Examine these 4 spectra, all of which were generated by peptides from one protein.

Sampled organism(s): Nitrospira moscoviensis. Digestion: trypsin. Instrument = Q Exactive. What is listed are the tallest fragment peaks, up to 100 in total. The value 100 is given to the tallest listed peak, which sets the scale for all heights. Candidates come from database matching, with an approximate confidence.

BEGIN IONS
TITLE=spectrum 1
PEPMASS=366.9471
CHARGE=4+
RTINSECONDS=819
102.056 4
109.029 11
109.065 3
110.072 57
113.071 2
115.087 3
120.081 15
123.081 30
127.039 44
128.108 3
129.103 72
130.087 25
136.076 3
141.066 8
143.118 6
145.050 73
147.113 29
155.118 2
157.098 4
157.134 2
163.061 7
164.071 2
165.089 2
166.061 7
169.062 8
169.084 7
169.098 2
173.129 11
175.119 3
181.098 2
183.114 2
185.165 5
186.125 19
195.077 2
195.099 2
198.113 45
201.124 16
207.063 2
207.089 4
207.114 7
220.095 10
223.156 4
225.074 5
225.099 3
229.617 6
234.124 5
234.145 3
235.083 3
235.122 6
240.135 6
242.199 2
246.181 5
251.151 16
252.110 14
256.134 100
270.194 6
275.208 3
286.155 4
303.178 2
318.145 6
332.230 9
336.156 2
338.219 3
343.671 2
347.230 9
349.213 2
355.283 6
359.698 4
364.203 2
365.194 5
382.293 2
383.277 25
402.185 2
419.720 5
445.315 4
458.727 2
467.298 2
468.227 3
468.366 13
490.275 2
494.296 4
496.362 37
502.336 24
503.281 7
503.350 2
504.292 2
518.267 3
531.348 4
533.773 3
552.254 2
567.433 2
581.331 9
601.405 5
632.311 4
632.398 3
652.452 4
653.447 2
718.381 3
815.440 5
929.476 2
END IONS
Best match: EGVLHNPHSFTVK, probability 99%
Fragment assignments: 147.113 y1, 246.181 y2, 347.230 y3, 494.296 y4, 581.331 y5, 718.381 y6, 359.698 y6 2+, 240.135 y6 3+, 815.440 y7, 929.476 y8, 533.773 y9 2+, 129.103 y1-H2O, 130.087 y1-NH3, 169.062 b2-H2O, 518.267 b5-H2O, 632.311 b6-H2O, 365.194 b7-H2O 2+, 102.056 a1, 318.145 int SFT-H2O, 336.156 int SFT, 110.072 immonium H, 120.081 immonium F
Likely co-fragmented peptide: RIILVGLGKK [z=3] - 270.194 b2, 275.208 y2, 332.230 y3, 383.277 b3, 445.315 y4, 496.362 b4, 502.336 y5, 601.405 y6, 652.452 b6

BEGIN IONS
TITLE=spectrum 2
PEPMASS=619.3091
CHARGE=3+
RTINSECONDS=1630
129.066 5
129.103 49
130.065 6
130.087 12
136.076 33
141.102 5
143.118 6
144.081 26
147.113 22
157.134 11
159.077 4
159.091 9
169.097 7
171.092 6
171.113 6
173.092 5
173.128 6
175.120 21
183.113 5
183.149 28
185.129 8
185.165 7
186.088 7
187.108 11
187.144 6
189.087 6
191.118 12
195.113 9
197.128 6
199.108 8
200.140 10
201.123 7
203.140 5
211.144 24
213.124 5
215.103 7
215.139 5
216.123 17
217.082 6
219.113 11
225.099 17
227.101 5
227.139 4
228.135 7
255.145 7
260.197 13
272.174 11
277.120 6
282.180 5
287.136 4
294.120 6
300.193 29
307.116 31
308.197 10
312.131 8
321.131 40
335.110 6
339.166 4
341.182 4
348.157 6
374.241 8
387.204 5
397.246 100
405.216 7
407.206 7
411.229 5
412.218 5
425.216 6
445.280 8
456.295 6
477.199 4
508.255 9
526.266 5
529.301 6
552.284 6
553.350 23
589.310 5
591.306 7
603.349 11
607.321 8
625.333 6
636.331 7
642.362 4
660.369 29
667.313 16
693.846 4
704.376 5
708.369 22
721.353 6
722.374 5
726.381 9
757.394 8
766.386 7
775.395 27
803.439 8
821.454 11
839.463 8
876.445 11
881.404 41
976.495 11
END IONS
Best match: KFEFDVDVTDGGTANLK, probability 99%
Fragment assignments: 147.113 y1, 260.197 y2, 374.241 y3, 445.280 y4, 603.349 y6, 660.369 y7, 775.395 y8, 876.445 y9, 405.216 b3, 552.284 b4, 667.313 b5, 766.386 b6, 881.404 b7, 129.103 y1-H2O, 130.087 y1-NH3, 529.301 y5-NH3, 642.362 y7-H2O, 757.394 y8-H2O, 387.204 b3-H2O, 287.136 int TAN, 477.199 int FDVD

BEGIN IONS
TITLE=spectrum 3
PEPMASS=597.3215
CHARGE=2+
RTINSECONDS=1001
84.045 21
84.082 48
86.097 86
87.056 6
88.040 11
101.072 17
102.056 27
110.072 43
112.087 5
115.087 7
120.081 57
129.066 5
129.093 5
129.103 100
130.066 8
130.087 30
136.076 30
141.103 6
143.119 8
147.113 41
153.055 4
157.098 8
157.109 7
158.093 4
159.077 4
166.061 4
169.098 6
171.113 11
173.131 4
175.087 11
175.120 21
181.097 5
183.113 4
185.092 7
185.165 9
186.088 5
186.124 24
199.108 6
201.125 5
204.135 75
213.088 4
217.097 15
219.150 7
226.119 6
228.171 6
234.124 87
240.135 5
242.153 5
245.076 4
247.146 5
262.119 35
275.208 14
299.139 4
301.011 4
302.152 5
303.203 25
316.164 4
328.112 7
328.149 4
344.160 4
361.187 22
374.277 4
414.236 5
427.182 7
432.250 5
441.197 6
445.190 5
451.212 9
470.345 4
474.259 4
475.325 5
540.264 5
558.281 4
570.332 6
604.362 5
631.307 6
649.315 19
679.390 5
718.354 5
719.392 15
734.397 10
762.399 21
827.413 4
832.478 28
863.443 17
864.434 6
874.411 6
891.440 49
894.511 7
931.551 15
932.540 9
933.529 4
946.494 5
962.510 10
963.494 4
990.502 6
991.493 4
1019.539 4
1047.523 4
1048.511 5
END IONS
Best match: RYMPTIEVGK, probability 99%
Fragment assignments: 147.113 y1, 204.135 y2, 303.203 y3, 432.250 y4, 451.212 b3, 649.315 b5, 762.399 b6, 891.440 b7, 990.502 b8, 1047.523 b9, 129.103 y1-H2O, 130.087 y1-NH3, 186.124 y2-H2O, 414.236 y4-H2O, 631.307 b5-H2O, 874.411 b7-NH3, 863.443 a7, 962.510 a8, 1019.539 a9, 84.045 immonium E-H2O, 84.082 immonium K-NH3, 86.097 immonium L/I, 102.056 immonium E, 112.087 immonium R-NH3, 136.076 immonium Y
Likely co-fragmented peptide: NFVLDETVKK [z=2] - 262.119 b2, 275.208 y2, 361.187 b3, 374.277 y3, 475.325 y4, 719.392 y6, 832.478 y7, 931.551 y8

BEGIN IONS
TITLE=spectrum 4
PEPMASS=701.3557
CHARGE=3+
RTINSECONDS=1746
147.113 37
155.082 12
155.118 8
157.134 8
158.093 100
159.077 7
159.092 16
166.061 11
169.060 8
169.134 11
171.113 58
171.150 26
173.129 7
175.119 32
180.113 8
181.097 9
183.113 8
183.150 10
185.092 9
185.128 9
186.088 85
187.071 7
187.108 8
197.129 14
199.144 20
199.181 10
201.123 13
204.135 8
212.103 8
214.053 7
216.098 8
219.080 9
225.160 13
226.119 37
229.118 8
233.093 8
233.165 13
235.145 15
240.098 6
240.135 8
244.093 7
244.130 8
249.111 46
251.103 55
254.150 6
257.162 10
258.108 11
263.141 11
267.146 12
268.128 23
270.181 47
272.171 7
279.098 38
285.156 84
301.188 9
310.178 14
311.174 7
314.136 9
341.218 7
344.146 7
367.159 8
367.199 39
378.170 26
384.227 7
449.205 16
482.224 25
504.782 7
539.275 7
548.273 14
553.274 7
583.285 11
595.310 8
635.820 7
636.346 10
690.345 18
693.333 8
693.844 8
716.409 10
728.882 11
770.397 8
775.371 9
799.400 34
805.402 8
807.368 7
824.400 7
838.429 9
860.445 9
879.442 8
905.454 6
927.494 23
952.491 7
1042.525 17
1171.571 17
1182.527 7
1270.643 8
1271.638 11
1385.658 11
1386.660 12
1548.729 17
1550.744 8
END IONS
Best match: NAVVAVYDVEDKGFIDGYK, probability 99%
Fragment assignments: 147.113 y1, 310.178 y2, 367.199 y3, 482.224 y4, 595.310 y5, 799.400 y7, 927.494 y8, 1042.525 y9, 1171.571 y10, 1270.643 y11, 635.820 y11 2+, 1385.658 y12, 693.333 y12 2+, 1548.729 y13, 824.400 y14 2+, 186.088 b2, 285.156 b3, 384.227 b4, 169.060 b2-NH3, 267.146 b3-H2O, 268.128 b3-NH3, 158.093 a2, 257.162 a3, 270.181 int AVV, 341.218 int AVVA, 344.146 int DVE, 449.205 int AVYD, 1271.638 y11 13C, 1386.660 y12 13C

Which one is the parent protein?
Rhamnogalacturonan lyase domain-containing protein (NITMOv2_3655, A0A0K2GHF5).

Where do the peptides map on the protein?
RYMPTIEVGK (70-79), NAVVAVYDVEDKGFIDGYK (85-103), EGVLHNPHSFTVK (143-155), KFEFDVDVTDGGTANLK (245-261).

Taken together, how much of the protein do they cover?
59 of its 265 residues (22%).